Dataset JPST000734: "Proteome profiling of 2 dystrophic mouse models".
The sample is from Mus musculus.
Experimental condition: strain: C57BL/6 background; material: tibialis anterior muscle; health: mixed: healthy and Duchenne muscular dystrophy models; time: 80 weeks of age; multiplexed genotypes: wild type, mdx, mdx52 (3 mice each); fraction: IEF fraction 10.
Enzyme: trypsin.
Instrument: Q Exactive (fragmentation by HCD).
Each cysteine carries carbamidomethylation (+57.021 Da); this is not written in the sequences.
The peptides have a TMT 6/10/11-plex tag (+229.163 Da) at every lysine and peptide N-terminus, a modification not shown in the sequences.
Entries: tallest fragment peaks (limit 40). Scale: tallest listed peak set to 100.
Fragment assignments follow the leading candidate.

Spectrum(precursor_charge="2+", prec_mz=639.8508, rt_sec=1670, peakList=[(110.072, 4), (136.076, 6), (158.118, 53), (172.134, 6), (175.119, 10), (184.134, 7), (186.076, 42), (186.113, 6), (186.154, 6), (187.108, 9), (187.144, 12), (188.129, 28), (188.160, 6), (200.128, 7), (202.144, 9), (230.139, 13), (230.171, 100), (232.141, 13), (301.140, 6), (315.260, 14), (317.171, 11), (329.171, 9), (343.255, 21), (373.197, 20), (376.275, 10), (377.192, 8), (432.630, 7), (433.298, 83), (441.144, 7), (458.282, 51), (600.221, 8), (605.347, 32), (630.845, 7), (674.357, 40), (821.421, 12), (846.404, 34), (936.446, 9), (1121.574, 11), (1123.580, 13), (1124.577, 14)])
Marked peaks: {"376.275": "y1", "433.298": "y2", "605.347": "y4", "821.421": "y6", "936.446": "y7", "343.255": "b1", "458.282": "b2", "674.357": "b4", "846.404": "b6", "315.260": "a1", "630.845": "parent-18^2", "230.171": "intact tag"}
Best candidate: LDTDGDGK (0.99)
Precursor error: +0.1 ppm | Explained intensity: 54% | Bond coverage: 5 of 7 | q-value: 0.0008 | Neutral mass: 1277.687 Da | Stretches of unproven order: T3-D4, G5-D6